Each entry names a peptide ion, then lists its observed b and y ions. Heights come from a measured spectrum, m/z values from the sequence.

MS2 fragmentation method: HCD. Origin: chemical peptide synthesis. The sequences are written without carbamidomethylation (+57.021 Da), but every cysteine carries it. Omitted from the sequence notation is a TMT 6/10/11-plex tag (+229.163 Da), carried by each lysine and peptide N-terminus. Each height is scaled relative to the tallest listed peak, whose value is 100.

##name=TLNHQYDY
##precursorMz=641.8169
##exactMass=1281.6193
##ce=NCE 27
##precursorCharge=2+
"peak","m/e","I(rel)","Ion"
"1","182.081","3","y1"
"2","297.108","6","y2"
"3","348.206","15","b4++"
"4","412.235","100","b5++"
"5","444.302","3","b2"
"6","460.171","5","y3"
"7","493.766","39","b6++"
"8","551.280","86","b7++"
"9","558.345","19","b3"
"10","588.230","4","y4"
"11","695.404","45","b4"
"12","725.289","5","y5"
"13","823.462","17","b5"

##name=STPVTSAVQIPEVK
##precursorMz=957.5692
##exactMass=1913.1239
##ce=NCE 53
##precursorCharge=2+
"peak","m/e","I(rel)","Ion"
"1","317.202","100","b1"
"2","376.276","42","y1"
"3","418.250","87","b2"
"4","475.344","19","y2"
"5","604.387","4","y3"
"6","614.371","30","b4"
"7","701.440","22","y4"
"8","715.419","19","b5"
"9","802.451","26","b6"
"10","873.488","15","b7"
"11","972.556","4","b8"

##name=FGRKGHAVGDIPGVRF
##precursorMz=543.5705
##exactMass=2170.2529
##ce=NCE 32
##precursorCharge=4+
"peak","m/e","I(rel)","Ion"
"1","166.086","4","y1"
"2","288.169","15","y5++"
"3","335.552","2","b5+++"
"4","381.238","3","b6+++"
"5","404.917","5","b7+++"
"6","437.940","6","b8+++"
"7","456.947","3","b9+++"
"8","478.277","7","y4"
"9","495.289","100","b10+++"
"10","532.984","24","b11+++"
"11","565.335","2","b12+++"
"12","575.330","35","y5"
"13","584.342","14","b13+++"
"14","606.872","1","b7++"
"15","617.365","5","b14+++"
"16","688.414","14","y6"
"17","742.430","15","b10++"
"18","798.972","6","b11++"
"19","860.462","5","y8"
"20","876.009","2","b13++"
"21","959.531","2","y9"
"22","1030.568","1","y10"

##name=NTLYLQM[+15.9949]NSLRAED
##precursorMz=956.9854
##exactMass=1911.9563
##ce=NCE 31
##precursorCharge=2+
"peak","m/e","I(rel)","Ion"
"1","344.213","67","b1"
"2","445.261","73","b2"
"3","490.226","16","y4"
"4","558.345","90","b3"
"5","603.310","15","y5"
"6","690.342","14","y6"
"7","721.408","100","b4"
"8","790.427","41","b11++"
"9","804.385","23","y7"
"10","825.945","12","b12++"
"11","834.492","61","b5"
"12","890.467","100","b13++"
"13","951.420","12","y8"
"14","962.551","51","b6"
"15","1079.479","15","y9"
"16","1109.586","6","b7"
"17","1192.563","24","y10"
"18","1310.661","7","b9"
"19","1355.626","24","y11"
"20","1468.710","12","y12"
"21","1569.758","11","y13"

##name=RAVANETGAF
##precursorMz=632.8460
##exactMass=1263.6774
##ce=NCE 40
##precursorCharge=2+
"peak","m/e","I(rel)","Ion"
"1","166.086","100","y1"
"2","237.123","30","y2"
"3","294.145","4","y3"
"4","371.232","34","b5++"
"5","386.271","12","b1"
"6","435.753","66","b6++"
"7","457.308","10","b2"
"8","486.277","47","b7++"
"9","514.788","96","b8++"
"10","550.307","10","b9++"
"11","556.377","9","b3"
"12","627.414","9","b4"
"13","741.457","27","b5"
"14","870.500","24","b6"
"15","1028.569","14","b8"

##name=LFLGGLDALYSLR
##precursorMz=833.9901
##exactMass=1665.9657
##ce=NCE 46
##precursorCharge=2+
"peak","m/e","I(rel)","Ion"
"1","175.119","78","y1"
"2","288.203","13","y2"
"3","343.254","100","b1"
"4","375.235","10","y3"
"5","490.323","62","b2"
"6","538.298","9","y4"
"7","603.407","24","b3"
"8","651.382","6","y5"
"9","660.428","19","b4"
"10","717.450","46","b5"
"11","722.420","65","y6"
"12","830.534","9","b6"
"13","837.446","4","y7"
"14","945.561","53","b7"
"15","950.531","1","y8"
"16","1007.552","2","y9"
"17","1016.598","17","b8"
"18","1064.573","9","y10"
"19","1129.682","2","b9"
"20","1177.658","4","y11"
"21","1324.726","5","y12"

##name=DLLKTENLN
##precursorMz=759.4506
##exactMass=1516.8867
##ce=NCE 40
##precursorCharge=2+
"peak","m/e","I(rel)","Ion"
"1","133.061","3","y1"
"2","345.197","100","b1"
"3","458.281","53","b2"
"4","464.815","20","b4++"
"5","515.339","11","b5++"
"6","571.365","38","b3"
"7","579.860","31","b6++"
"8","636.882","49","b7++"
"9","693.424","7","b8++"
"10","947.536","5","y6"
"11","1060.620","2","y7"
"12","1173.704","3","y8"

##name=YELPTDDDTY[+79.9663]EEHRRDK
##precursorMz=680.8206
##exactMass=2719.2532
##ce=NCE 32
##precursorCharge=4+
"peak","m/e","I(rel)","Ion"
"1","314.193","16","y5+++"
"2","324.206","3","y3++"
"3","357.207","10","y6+++"
"4","376.276","17","y1"
"5","393.234","5","b1"
"6","400.221","14","y7+++"
"7","402.256","4","y4++"
"8","470.786","9","y5++"
"9","481.231","4","y8+++"
"10","491.303","2","y2"
"11","514.914","43","y9+++"
"12","522.276","41","b2"
"13","535.307","3","y6++"
"14","553.256","24","y10+++"
"15","591.598","24","y11+++"
"16","599.828","5","y7++"
"17","629.941","16","y12+++"
"18","635.360","100","b3"
"19","695.974","38","y14+++"
"20","721.343","13","y8++"
"21","733.669","3","y15+++"
"22","743.993","2","b15+++"
"23","771.867","14","y9++"
"24","776.683","1","y16+++"
"25","782.336","5","b16+++"
"26","829.380","12","y10++"
"27","833.461","5","b5"
"28","886.894","12","y11++"
"29","944.407","15","y12++"
"30","948.488","7","b6"
"31","994.931","12","y13++"
"32","1043.457","5","y14++"
"33","1063.515","4","b7"
"34","1178.542","5","b8"

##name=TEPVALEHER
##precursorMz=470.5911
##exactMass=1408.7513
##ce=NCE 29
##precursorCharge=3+
"peak","m/e","I(rel)","Ion"
"1","175.119","8","y1"
"2","221.114","10","y3++"
"3","285.635","5","y4++"
"4","304.162","7","y2"
"5","331.218","3","b1"
"6","342.177","21","y5++"
"7","377.696","21","y6++"
"8","441.220","37","y3"
"9","460.260","100","b2"
"10","475.756","5","y8++"
"11","553.806","2","b8++"
"12","557.313","35","b3"
"13","570.263","55","y4"
"14","618.327","2","b9++"
"15","656.382","49","b4"
"16","683.347","49","y5"
"17","727.419","55","b5"
"18","754.384","77","y6"
"19","840.503","7","b6"
"20","853.453","6","y7"
"21","950.505","1","y8"
"22","969.545","4","b7"

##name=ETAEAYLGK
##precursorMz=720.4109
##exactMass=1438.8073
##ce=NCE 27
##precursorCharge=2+
"peak","m/e","I(rel)","Ion"
"1","359.213","87","b1"
"2","376.276","29","y1"
"3","433.297","100","y2"
"4","460.260","36","b2"
"5","531.298","35","b3"
"6","546.381","55","y3"
"7","660.340","59","b4"
"8","709.445","32","y4"
"9","731.377","37","b5"
"10","780.482","39","y5"
"11","894.441","22","b6"
"12","909.524","15","y6"
"13","980.561","14","y7"
"14","1007.525","22","b7"
"15","1064.546","5","b8"
"16","1081.609","27","y8"